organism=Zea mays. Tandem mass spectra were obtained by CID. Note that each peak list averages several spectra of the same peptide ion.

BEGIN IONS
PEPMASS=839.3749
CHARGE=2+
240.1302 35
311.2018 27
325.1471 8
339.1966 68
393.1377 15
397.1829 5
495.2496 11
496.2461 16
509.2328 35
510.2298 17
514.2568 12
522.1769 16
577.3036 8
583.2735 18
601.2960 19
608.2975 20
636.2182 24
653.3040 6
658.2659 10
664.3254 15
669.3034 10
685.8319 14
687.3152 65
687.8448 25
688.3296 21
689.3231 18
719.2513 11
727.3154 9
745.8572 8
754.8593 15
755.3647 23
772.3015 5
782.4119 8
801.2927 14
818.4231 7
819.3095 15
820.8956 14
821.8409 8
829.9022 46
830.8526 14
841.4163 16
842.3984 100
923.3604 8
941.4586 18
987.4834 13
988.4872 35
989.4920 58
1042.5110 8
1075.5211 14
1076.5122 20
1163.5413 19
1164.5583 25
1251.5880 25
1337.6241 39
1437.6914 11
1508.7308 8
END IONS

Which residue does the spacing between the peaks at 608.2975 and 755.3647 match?
The spacing comes out at 147.0672. That corresponds to phenylalanine (F), residue mass 147.0684.

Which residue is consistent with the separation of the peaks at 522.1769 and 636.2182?
For a gap of 114.0413, the match is asparagine (N), with residue mass 114.0429.

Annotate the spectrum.
509.23 is y4 | 608.30 is y5 | 755.36 is y6 | 842.40 is y7 | 941.46 is y8 | 1042.51 is y9 | 393.14 is b3 | 522.18 is b4 | 636.22 is b5 | 923.36 is b8 | 719.25 is b6-H2O | 819.31 is b7-NH3 | 830.85 is precursor-NH3²⁺ | 510.23 is y4 M+1

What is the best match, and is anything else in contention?
1. YNDENTVSFVTM(ox)NK, probability 99%

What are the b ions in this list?
b3, b4, b5 and b8.

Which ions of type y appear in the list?
y4, y5, y6, y7, y8 and y9.

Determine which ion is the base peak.
m/z 842.3984, ion y7, the last 7 residues (SFVTMNK), charge 1+.

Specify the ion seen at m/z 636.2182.
m/z 636.2182, ion b5, the first 5 residues (YNDEN), charge 1+.